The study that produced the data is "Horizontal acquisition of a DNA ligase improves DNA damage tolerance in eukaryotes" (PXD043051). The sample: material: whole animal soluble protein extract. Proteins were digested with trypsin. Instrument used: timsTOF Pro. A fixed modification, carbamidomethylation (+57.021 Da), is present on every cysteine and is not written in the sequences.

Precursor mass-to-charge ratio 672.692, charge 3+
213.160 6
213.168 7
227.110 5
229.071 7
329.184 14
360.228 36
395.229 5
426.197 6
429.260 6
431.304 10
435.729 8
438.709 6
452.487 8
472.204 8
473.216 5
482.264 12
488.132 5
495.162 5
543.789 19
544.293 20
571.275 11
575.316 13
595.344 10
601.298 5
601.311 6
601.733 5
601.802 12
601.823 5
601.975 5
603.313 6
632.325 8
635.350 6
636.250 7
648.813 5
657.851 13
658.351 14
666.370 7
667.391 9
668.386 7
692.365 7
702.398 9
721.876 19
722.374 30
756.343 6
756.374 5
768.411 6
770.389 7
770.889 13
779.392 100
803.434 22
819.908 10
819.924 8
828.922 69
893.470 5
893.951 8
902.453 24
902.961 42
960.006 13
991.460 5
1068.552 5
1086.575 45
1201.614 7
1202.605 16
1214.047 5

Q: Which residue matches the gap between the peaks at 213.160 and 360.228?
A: The separation is 147.068, consistent with phenylalanine (F) at residue mass 147.068.

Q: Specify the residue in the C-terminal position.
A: That is lysine (K).

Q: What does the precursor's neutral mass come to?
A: It is 2015.054 Da, since (m/z − 1.00728) × 3 gives that value.

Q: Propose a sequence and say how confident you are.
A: VLFVN(deam)GAIDPWHALSFTK (0.98)

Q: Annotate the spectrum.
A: 213.160: b2, 360.228: b3, 395.229: y3, 482.264: y4, 543.789: y9^2+, 544.293: y9^2+ isotope, 595.344: y5, 601.298: y10^2+, 601.975: y16^3+, 657.851: y11^2+, 658.351: y11^2+ isotope, 666.370: y6, 721.876: y13^2+, 722.374: y13^2+ isotope, 770.389: y14-H2O^2+, 770.889: y14-NH3^2+, 779.392: y14^2+, 803.434: y7, 819.924: y15-H2O^2+, 828.922: y15^2+, 893.951: y16-NH3^2+, 902.453: y16^2+, 902.961: y16^2+ isotope, 1068.552: y9-H2O, 1086.575: y9, 1201.614: y10